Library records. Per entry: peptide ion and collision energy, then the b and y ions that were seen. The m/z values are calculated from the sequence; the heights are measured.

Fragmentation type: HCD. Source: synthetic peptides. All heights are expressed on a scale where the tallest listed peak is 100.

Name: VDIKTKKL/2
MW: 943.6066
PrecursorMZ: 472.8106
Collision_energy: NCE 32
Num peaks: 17
132.102 15 y1
215.103 49 b2
260.197 38 y2
309.221 18 y5(2+)
328.187 6 b3
365.763 100 y6(2+)
388.292 14 y3
407.263 35 b7(2+)
423.276 59 y7(2+)
456.282 5 b4
489.340 47 y4
557.329 13 b5
617.434 71 y5
685.424 9 b6
730.519 39 y6
813.519 5 b7
845.545 36 y7

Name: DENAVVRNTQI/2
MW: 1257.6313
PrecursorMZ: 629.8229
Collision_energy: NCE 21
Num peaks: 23
132.102 9 y1
245.077 38 b2
260.160 27 y2
359.120 48 b3
361.208 8 y3
430.157 100 b4
449.723 2 b8(2+)
475.251 6 y4
500.246 29 b9(2+)
507.788 19 y9(2+)
529.225 62 b5
564.276 81 b10(2+)
572.309 2 y10(2+)
628.294 22 b6
631.352 57 y5
730.421 86 y6
784.395 11 b7
829.489 51 y7
898.438 9 b8
900.526 16 y8
999.485 23 b9
1014.569 12 y9
1127.544 8 b10

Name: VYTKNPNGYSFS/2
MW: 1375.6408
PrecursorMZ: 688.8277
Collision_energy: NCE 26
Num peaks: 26
106.050 6 y1
253.118 94 y2
263.139 100 b2
340.150 26 y3
364.187 23 b3
437.725 4 b8(2+)
492.282 7 b4
503.214 7 y4
507.238 14 y9(2+)
519.256 11 b9(2+)
557.762 8 y10(2+)
560.235 5 y5
562.772 17 b10(2+)
606.325 37 b5
636.306 7 b11(2+)
639.293 13 y11(2+)
703.377 2 b6
771.331 34 y7
817.420 11 b7
874.442 13 b8
885.374 19 y8
1013.469 36 y9
1037.505 35 b9
1114.516 89 y10
1124.537 36 b10
1277.580 8 y11

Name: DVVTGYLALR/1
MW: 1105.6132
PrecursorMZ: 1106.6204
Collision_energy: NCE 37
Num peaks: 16
175.119 100 y1
215.103 61 b2
288.203 13 y2
314.171 33 b3
359.240 16 y3
415.219 13 b4
472.240 26 b5
472.324 12 y4
635.304 32 b6
635.388 4 y5
692.409 13 y6
748.388 11 b7
793.457 8 y7
819.425 5 b8
892.525 6 y8
991.594 84 y9

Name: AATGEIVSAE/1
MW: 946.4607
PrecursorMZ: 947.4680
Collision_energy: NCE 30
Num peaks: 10
148.060 8 y1
219.098 7 y2
244.129 9 b3
301.151 7 b4
306.130 9 y3
405.198 10 y4
430.193 100 b5
543.277 65 b6
642.346 13 b7
729.378 11 b8

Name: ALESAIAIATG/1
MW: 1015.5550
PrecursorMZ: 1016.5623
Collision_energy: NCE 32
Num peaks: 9
177.087 3 y2
185.128 37 b2
314.171 26 b3
401.203 28 b4
472.240 97 b5
585.324 63 b6
656.361 100 b7
769.445 16 b8
840.483 6 b9

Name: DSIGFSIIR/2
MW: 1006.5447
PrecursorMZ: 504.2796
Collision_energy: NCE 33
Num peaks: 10
175.119 5 y1
203.066 8 b2
288.203 2 y2
316.150 1 b3
373.172 3 b4
401.287 3 y3
488.319 18 y4
635.388 19 y5
692.409 100 y6
805.493 12 y7

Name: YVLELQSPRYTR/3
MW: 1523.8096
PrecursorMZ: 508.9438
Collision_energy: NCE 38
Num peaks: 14
175.119 13 y1
263.139 12 b2
276.167 2 y2
346.696 5 y5(2+)
390.212 4 y6(2+)
439.230 4 y3
454.241 5 y7(2+)
510.783 35 y8(2+)
575.304 30 y9(2+)
631.846 100 y10(2+)
681.380 17 y11(2+)
692.384 2 y5
779.416 2 y6
1020.559 1 y8